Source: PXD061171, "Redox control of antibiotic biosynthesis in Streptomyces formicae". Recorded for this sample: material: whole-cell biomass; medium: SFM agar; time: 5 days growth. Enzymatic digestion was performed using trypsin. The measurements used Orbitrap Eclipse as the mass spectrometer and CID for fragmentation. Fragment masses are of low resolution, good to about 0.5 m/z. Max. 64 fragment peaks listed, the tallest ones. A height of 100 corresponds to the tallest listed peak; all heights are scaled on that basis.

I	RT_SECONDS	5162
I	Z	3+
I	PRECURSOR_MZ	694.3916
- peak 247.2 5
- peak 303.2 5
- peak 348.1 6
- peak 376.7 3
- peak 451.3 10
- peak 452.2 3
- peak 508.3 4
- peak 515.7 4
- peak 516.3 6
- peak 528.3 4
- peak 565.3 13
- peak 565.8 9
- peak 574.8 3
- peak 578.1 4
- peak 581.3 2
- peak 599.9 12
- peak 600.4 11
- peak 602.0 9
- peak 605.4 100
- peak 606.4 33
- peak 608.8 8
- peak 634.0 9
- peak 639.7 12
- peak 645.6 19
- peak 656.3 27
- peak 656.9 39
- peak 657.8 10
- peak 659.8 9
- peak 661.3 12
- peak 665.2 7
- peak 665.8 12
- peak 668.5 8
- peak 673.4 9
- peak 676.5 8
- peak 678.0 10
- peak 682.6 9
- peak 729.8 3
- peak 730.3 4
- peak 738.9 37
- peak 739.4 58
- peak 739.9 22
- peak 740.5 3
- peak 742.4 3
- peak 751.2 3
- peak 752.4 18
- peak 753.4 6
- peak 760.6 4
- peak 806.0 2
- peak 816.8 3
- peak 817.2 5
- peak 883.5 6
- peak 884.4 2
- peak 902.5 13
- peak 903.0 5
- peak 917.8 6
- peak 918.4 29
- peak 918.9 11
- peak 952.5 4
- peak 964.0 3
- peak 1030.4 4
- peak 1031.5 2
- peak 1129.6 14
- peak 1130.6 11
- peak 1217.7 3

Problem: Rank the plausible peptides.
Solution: [TMTpro]-TTTFGAFVSLM[Oxidation]PGK[TMTpro]
How sure: secure, 99%

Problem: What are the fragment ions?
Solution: 451.3 [y1], 508.3 [y2], 605.4 [y3], 303.2 [y3^2+], 752.4 [y4], 376.7 [y4^2+], 952.5 [y6], 883.5 [b6], 1030.4 [b7], 515.7 [b7^2+], 1129.6 [b8], 565.3 [b8^2+], 608.8 [b9^2+], 665.8 [b10^2+], 739.4 [b11^2+], 656.3 [b10-H2O^2+], 729.8 [b11-H2O^2+], 599.9 [y8^2+ or b9-H2O^2+], 452.2 [y1 iso1], 606.4 [y3 iso1], 753.4 [y4 iso1], 884.4 [b6 iso1], 1031.5 [b7 iso1], 1130.6 [b8 iso1]

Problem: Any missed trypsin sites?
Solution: No, none.